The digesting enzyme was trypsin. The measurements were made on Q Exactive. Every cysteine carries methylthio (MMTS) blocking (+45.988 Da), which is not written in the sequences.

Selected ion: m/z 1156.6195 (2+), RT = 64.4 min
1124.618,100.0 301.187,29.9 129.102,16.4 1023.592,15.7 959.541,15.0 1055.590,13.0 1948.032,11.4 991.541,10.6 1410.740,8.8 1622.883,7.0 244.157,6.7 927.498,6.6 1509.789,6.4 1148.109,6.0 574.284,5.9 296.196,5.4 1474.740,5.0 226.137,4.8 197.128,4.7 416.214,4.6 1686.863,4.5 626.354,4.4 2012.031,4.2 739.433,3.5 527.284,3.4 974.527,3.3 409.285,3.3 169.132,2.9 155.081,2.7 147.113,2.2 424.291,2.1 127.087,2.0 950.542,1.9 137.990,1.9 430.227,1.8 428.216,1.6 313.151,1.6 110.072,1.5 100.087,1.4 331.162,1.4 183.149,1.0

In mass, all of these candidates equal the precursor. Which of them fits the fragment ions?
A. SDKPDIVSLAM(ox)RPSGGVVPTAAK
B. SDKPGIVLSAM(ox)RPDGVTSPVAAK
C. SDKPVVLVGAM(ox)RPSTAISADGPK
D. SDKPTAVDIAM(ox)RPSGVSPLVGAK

Chosen: C (SDKPVVLVGAM(ox)RPSTAISADGPK).

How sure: 99%
Marked peaks:
* 129.102 = y1-H2O
* 147.113 = y1
* 296.196 = int(PVV)
* 301.187 = y3
* 313.151 = b3-H2O
* 331.162 = b3
* 409.285 = int(PVVL)
* 416.214 = y4
* 424.291 = int(KPVV)
* 428.216 = b4
* 527.284 = b5
* 574.284 = y6
* 626.354 = b6
* 739.433 = b7
* 959.541 = y20-CH4SO++
* 991.541 = y20++
* 1023.592 = y21-CH4SO++
* 1055.590 = y21++
* 1124.618 = precursor-CH4SO++
* 1148.109 = precursor-NH3++
* 1410.740 = y15-CH4SO
* 1474.740 = y15
* 1622.883 = y17-CH4SO
* 1686.863 = y17
* 2012.031 = b20